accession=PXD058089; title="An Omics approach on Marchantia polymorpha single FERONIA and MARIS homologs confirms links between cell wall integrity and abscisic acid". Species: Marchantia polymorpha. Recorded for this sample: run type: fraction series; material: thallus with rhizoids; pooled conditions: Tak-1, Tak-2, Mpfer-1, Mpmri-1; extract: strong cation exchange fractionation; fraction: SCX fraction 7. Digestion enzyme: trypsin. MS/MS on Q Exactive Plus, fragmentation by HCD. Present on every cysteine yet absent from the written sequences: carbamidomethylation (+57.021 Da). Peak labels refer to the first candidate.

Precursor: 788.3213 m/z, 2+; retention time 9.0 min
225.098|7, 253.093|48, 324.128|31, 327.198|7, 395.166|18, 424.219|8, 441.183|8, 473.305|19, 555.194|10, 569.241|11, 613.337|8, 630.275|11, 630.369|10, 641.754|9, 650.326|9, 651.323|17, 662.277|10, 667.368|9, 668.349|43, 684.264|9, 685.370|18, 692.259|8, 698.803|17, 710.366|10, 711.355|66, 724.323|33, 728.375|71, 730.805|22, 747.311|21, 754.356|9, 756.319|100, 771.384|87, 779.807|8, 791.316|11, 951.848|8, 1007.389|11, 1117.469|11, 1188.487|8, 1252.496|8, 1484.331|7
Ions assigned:
* 756.319 = prec-CH4SO++
* 253.093 = b2
* 324.128 = b3
* 730.805 = y12++
* 395.166 = b4
* 698.803 = y12-CH4SO++
* 569.241 = y4
* 630.275 = y11-CH4SO++
* 791.316 = b7
* 1007.389 = b9
* 1117.469 = b10-H2O
* 662.277 = y11++
* 555.194 = b5
* 641.754 = b11++
* 684.264 = y5
* 779.807 = prec-NH3++
* 1252.496 = y10
* 441.183 = y3
* 692.259 = b6
* 225.098 = a2
Best match: DHAACHVTDQM[Oxidation]M[Oxidation]K
Posterior probability: 0.99
PTMs: oxidation on M11 and oxidation on M12 | Molecular formula: C61H98N20O23S3 | Theoretical neutral mass: 1574.6276 Da | Precursor mass error: +0.3 ppm | Backbone bonds with an ion: 11 of 12 | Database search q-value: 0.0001 | Precursor neutral mass: 1574.628 Da | Order not shown by the fragments: M12-K13